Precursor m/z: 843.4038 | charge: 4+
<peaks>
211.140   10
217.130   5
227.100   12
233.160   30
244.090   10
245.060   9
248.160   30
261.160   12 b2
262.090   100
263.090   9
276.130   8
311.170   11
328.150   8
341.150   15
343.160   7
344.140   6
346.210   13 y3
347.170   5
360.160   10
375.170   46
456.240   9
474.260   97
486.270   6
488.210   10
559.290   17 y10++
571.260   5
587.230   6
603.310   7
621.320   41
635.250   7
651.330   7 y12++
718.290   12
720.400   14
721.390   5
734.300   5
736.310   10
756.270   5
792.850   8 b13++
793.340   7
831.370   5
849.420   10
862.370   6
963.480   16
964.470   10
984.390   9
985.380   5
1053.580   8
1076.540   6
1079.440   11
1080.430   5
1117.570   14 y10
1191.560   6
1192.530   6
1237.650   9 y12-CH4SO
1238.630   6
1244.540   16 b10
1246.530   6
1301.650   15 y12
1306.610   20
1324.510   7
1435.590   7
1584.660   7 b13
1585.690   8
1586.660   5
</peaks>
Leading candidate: FILDGWHEMDPENPLFQPSPSM(+15.99)NNLVAQK
Estimated confidence: 0.60
Neutral mass: 3369.586 Da

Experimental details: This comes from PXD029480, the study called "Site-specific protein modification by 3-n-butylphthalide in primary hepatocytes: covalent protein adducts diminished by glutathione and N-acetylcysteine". Material from Rattus norvegicus was analysed. Digestion protease: trypsin. Acquisition instrument: Q Exactive HF-X.